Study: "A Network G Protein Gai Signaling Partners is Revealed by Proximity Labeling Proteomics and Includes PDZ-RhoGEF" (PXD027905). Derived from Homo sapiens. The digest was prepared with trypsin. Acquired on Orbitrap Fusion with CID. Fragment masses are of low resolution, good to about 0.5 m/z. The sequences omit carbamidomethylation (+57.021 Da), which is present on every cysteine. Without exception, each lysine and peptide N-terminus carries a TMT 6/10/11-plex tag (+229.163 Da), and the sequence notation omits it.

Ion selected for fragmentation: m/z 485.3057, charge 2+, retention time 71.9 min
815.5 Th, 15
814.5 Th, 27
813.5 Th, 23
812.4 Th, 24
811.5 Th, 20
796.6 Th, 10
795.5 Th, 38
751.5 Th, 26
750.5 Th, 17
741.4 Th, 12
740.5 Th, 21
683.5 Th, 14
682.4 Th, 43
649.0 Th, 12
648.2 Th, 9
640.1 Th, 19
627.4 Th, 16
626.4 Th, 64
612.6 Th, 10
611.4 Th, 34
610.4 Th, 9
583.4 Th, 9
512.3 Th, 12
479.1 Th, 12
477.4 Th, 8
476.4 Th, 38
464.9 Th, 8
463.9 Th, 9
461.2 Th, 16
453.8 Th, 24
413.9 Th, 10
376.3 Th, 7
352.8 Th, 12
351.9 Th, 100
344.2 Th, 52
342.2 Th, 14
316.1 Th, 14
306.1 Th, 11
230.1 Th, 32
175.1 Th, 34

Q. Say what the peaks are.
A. 175.1 = y1 +R, 230.1 = y4²⁺ +VAL, 626.4 = y6 +PA, 344.2 = b1 +N, 512.3 = b3 +PA, 611.4 = b4 +V, 682.4 = b5 +A, 795.5 = b6 +L, 316.1 = a1, 583.4 = a4, 476.4 = p-H2O²⁺, 612.6 = b4 iso1, 627.4 = y6 iso1, 683.5 = b5 iso1, 796.6 = b6 iso1

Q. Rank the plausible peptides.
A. {"NPAVALR": "90%"}

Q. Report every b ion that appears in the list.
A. b1, b3, b4, b5 and b6.

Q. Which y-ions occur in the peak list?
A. y1, y4 and y6.